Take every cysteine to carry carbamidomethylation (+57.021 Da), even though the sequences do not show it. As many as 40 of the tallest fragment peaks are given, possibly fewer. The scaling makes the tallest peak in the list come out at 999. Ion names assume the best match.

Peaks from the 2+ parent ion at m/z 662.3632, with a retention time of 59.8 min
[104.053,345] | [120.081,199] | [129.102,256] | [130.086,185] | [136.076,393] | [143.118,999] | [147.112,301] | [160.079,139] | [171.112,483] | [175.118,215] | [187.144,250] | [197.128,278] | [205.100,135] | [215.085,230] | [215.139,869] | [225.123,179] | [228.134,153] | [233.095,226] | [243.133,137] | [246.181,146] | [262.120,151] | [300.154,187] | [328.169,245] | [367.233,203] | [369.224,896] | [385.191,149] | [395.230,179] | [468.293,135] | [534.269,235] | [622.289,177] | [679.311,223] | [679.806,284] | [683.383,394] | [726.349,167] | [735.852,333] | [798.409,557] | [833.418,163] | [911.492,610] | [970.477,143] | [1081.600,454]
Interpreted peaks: 175.12 -> y1 | 369.22 -> y3 | 468.29 -> y4 | 683.38 -> y6 | 798.41 -> y7 | 911.49 -> y8 | 1081.60 -> y10 | 243.13 -> b2 | 300.15 -> b3 | 225.12 -> b2-H2O | 395.23 -> b4-H2O | 215.14 -> a2 | 143.12 -> int(IG-CO) | 171.11 -> int(IG) | 197.13 -> int(VP) | 228.13 -> int(QV)
Proposed peptide: EIGLLDSQVPPR
Probability correct: 0.99
Modifications: none | Theoretical neutral mass: 1322.7194 Da | Matched intensity: 56% | Cleavages seen: 8 of 11 | From protein: Peptidyl-dipeptidase Dcp (dcp, D8DSV3) | Protein's organism: Segatella baroniae | Precursor neutral mass: 1322.712 Da | Residues the ladder does not order: E1-I2, S7-Q8

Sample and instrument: Sample origin: Segatella baroniae B14. Recorded for this sample: strain: B14; material: cells; medium: M2-B. Digestion was done with trypsin. Run on Q Exactive HF, fragmented with HCD.